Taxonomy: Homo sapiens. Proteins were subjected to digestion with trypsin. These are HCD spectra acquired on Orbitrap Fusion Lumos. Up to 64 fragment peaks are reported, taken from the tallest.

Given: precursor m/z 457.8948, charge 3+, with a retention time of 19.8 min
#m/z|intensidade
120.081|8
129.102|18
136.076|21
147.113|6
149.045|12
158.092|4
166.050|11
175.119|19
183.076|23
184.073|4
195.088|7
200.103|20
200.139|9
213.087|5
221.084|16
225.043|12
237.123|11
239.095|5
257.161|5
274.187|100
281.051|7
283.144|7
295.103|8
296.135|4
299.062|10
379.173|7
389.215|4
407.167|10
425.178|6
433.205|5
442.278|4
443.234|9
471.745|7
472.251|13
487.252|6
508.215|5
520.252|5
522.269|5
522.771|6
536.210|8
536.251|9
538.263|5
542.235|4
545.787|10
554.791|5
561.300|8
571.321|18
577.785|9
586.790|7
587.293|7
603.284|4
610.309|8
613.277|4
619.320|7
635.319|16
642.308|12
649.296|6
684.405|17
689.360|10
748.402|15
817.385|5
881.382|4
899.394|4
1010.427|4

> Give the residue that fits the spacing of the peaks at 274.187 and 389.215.
The residue matching the gap of 115.028 is aspartate (D), residue mass 115.027.

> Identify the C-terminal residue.
Arginine, i.e. R.

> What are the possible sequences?
AQETGHLVM[+15.9949]DVR
Probability correct: 99%

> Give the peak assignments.
274.187 is y2, 183.076 is b2-17, 200.103 is b2, 175.119 is y1, 571.321 is y5-64, 684.405 is y6-64, 635.319 is y5, 748.402 is y6, 472.251 is y4-64, 642.308 is y11-17^2+, 536.251 is y4, 577.785 is y10-18^2+, 443.234 is y7^2+, 587.293 is y10^2+ isotope, 195.088 is GH internal, 586.790 is y10^2+, 471.745 is y8^2+, 522.771 is y9^2+ isotope, 425.178 is ETGH internal, 522.269 is y9^2+, 554.791 is y10-64^2+, 257.161 is y2-17, 296.135 is TGH internal, 158.092 is y1-17, 389.215 is y3

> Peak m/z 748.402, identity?
mz=748.402; ion=y6; description=the last 6 residues (LVMDVR), charge 1+

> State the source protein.
LIM domain only protein 7 (LMO7, Q8WWI1), residues 1111 to 1122.